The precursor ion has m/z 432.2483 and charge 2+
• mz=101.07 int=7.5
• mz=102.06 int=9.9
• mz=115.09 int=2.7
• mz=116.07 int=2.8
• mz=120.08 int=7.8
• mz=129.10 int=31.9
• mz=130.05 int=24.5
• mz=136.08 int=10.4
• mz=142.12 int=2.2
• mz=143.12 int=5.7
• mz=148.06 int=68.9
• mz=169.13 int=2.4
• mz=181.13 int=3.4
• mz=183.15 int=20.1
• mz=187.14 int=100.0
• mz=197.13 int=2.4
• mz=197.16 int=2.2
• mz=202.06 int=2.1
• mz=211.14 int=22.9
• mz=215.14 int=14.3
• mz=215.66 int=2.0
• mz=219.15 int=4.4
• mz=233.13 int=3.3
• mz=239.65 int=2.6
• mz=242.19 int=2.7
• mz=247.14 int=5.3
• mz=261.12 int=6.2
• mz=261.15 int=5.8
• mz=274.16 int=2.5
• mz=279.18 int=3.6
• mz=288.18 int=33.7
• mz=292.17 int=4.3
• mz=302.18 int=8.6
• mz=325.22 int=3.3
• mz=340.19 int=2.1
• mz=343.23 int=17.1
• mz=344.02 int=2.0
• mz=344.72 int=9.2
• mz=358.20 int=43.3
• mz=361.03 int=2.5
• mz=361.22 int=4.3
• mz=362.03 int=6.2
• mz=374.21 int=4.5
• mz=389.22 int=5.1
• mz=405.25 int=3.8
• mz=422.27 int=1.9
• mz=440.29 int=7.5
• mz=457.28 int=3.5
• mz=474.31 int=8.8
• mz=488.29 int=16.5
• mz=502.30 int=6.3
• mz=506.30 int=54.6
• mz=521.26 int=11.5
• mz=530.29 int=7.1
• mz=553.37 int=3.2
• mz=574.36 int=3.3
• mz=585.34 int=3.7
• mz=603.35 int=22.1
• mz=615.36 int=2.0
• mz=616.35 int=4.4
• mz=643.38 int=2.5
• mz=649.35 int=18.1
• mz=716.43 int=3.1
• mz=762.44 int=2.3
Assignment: TLKYPIE, very likely, 90%
Mods: none; Calculated mass: 862.4800 Da; Precursor error: +2.3 ppm; Explained intensity: 71%
Marked peaks: 102.06 is E immonium, 130.05 is y1-H2O, 136.08 is Y immonium, 148.06 is y1, 183.15 is PI-CO internal, 187.14 is a2, 197.13 is b2-H2O, 211.14 is PI internal, 215.14 is b2, 242.19 is LK internal, 292.17 is KY internal, 302.18 is b5++, 325.22 is b3-H2O, 340.19 is y3-H2O, 343.23 is b3, 358.20 is y3, 374.21 is YPI internal, 389.22 is KYP internal, 405.25 is LKY internal, 488.29 is b4-H2O, 502.30 is LKYP internal, 506.30 is b4, 521.26 is y4, 585.34 is b5-H2O, 603.35 is b5, 649.35 is y5, 716.43 is b6, 762.44 is y6

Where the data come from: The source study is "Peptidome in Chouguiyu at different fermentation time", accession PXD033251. Sample source (organism): Siniperca chuatsi. Which protease was used? None; the peptides were measured undigested. Measured on Q Exactive HF (HCD).